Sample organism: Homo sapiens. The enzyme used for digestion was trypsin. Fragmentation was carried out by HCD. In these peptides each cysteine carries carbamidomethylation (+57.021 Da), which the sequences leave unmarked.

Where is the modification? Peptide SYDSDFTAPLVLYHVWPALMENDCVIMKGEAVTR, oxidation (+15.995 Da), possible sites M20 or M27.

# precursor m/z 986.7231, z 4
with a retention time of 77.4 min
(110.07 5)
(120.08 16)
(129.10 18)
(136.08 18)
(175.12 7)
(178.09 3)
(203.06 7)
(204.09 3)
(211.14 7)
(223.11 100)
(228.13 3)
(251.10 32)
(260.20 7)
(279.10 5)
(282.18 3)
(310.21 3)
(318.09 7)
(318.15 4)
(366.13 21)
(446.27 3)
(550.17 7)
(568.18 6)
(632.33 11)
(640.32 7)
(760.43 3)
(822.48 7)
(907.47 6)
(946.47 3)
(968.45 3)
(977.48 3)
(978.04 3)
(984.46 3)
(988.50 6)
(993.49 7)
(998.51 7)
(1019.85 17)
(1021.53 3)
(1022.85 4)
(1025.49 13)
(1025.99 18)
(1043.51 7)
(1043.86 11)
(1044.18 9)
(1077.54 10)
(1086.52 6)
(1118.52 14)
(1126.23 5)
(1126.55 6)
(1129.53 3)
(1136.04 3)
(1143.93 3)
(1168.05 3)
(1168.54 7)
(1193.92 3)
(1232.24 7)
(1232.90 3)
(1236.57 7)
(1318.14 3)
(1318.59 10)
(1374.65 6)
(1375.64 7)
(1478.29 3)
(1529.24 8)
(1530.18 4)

It is M27, and not M20, that fits y11 2+ at 640.32 and y8 at 907.47. The modification is on M27: SYDSDFTAPLVLYHVWPALMENDCVIM[Oxidation]KGEAVTR.

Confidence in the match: secure
Ion assignments:
175.12: y1
446.27: y4
632.33: y6
760.43: y7
907.47: y8
640.32: y11 2+
1025.49: y18 2+
1118.52: y19 2+
1168.05: y20 2+
1236.57: y21 2+
1318.14: y22 2+
1374.65: y23 2+
1529.24: y26 2+
1019.85: y26 3+
1043.51: y27 3+
1126.23: y29 3+
251.10: b2
366.13: b3
568.18: b5
968.45: y17-NH3 2+
993.49: y18-CH4SO 2+
550.17: b5-H2O
223.11: a2
203.06: int DS
211.14: int PL
279.10: int YD
282.18: int APL
310.21: int PLV
318.09: int DSD
110.07: H immonium
120.08: F immonium
136.08: Y immonium
1025.99: y18 2+ 13C
1168.54: y20 2+ 13C